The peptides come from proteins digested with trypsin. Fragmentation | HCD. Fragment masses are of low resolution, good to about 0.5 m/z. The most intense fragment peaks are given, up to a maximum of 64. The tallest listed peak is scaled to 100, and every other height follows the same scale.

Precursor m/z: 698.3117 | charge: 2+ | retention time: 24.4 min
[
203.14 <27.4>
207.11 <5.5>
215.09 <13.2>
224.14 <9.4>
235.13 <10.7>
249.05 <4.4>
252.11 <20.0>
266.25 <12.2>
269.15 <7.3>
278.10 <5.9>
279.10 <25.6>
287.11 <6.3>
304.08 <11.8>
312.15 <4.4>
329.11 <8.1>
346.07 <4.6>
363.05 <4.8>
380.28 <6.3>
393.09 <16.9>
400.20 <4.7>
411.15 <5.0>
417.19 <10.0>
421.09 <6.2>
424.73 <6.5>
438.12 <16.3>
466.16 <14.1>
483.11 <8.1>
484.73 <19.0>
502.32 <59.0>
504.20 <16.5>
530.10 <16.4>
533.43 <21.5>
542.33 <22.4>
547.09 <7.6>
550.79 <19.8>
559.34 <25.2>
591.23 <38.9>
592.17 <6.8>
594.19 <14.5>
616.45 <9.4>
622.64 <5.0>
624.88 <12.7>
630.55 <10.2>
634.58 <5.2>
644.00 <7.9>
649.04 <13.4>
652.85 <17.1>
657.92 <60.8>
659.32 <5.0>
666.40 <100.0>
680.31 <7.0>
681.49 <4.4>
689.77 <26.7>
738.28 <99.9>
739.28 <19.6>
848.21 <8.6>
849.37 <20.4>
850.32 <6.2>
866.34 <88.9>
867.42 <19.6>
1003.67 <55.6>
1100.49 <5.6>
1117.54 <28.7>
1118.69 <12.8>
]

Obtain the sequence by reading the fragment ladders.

Precursor neutral mass is 1394.609 Da (m/z 698.3117, charge state 2+).

y series, C-terminal residue first, counted from water plus a proton (19.018):
y2 304.08: +285.06 = possibly E + R, or V + W
y3 417.19: +113.11 = L/I
y4 504.20: +87.01 = S
y5 591.23: +87.03 = S
y6 738.28: +147.05 = F
y7 866.34: +128.06 = K/Q
y8 1003.67: +137.33 = H
y9 1117.54: +113.87 = N
Step from the final y ion to the whole peptide (MH+): 278.08 = possibly D + Y, or F + M, or M + M(+15.99)

b ladder, read from the N-terminal end, beginning with a proton (1.007):
b2 279.10: +278.09 = possibly D + Y, or F + M, or M + M(+15.99)
b3 393.09: +113.99 = N
b4 530.10: +137.01 = H

What the steps support is <gap 278.09>NH(K/Q)FSSL<gap 285.06>; they leave the rest open. I and L are not distinguished.

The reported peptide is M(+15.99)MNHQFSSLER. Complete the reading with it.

278.09 = M(+15.99)M (calculated 278.076)
285.06 = ER (calculated 285.144)
Whole peptide: calculated 1394.607 Da, measured 1394.609.

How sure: 95%
Peak assignments: 279.10 (b2+), 304.08 (y2+), 393.09 (b3+), 400.20 (y3-NH3+), 417.19 (y3+), 424.73 (y7-H2O++), 502.32 (y8++), 504.20 (y4+), 530.10 (b4+), 559.34 (y9++), 591.23 (y5+), 592.17 (y5+ isotope), 624.88 (y10++), 738.28 (y6+), 739.28 (y6+ isotope), 849.37 (y7-NH3+), 850.32 (y7-NH3+ isotope), 866.34 (y7+), 867.42 (y7+ isotope), 1003.67 (y8+), 1100.49 (y9-NH3+), 1117.54 (y9+), 1118.69 (y9+ isotope)